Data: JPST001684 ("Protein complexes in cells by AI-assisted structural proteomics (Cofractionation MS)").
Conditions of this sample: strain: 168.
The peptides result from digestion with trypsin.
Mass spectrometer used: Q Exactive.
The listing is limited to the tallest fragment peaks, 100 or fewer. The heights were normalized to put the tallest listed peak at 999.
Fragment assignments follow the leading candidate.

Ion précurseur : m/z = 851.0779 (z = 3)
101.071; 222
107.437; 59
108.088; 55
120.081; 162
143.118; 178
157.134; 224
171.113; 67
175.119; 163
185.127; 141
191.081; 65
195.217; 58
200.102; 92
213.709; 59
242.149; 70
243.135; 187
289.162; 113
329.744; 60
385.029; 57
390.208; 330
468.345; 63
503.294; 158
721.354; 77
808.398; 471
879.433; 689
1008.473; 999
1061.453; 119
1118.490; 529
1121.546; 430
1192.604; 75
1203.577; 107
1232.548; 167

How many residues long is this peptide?
23 residues long.

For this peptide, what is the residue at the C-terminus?
R, arginine.

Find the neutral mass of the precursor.
Multiplying (m/z − 1.00728) by 3 gives a neutral mass of 2550.212 Da.

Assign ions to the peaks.
101.071 → imm(Q)
120.081 → imm(F)
143.118 → GI-CO internal
157.134 → AL-CO internal
171.113 → GI internal
175.119 → y1
185.127 → AL internal
200.102 → QA internal
242.149 → IQ internal
243.135 → LE internal
289.162 → y2
390.208 → y3
503.294 → y4
721.354 → y5
808.398 → y6
879.433 → y7
1008.473 → y8
1061.453 → b10
1118.490 → b11
1121.546 → y9
1192.604 → y10

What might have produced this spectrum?
GGTEVHFGEFGIQALEASW[Dioxidation]ITNR
Certainty: fairly high, 90%

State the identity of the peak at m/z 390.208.
m/z 390.208 is due to y3, that is, the last 3 residues (TNR), charge 1+.

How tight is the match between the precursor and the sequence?
Compared with the calculated m/z (851.0786), the error amounts to -0.8 ppm.

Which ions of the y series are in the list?
y1, y2, y3, y4, y5, y6, y7, y8, y9 and y10.